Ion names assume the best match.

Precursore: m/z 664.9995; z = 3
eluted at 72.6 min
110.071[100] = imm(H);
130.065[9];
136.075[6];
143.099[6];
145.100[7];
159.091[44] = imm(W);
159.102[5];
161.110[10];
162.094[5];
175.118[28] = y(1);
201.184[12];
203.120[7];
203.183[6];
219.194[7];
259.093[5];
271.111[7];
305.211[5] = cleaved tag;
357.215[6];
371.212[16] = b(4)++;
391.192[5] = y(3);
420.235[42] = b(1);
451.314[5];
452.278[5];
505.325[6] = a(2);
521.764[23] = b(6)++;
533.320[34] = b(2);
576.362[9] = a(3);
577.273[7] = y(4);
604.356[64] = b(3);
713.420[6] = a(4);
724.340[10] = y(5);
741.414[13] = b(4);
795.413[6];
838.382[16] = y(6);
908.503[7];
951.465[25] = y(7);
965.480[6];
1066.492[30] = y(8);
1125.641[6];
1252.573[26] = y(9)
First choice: (itraq8)-DLAHWDLNFWSER
How sure: 99%
Modified residues: an iTRAQ 8-plex tag on the N-terminus; Monoisotopic mass: 1991.9797 Da; Share of listed intensity explained: 79%; Bond coverage: 11 of 12; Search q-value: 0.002; Neutral mass: 1991.977 Da; Peptide ends: one end was not made by the enzyme

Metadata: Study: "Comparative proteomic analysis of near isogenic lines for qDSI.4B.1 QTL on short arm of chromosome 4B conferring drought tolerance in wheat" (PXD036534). The sample was sourced from Triticum aestivum. Experimental condition: strain: near-isogenic line pair qDSI.4B.1-8; material: flag leaf; time: 7 days after anthesis; fraction: 8. Digestion of the proteins employed trypsin. Data acquired on Q Exactive HF.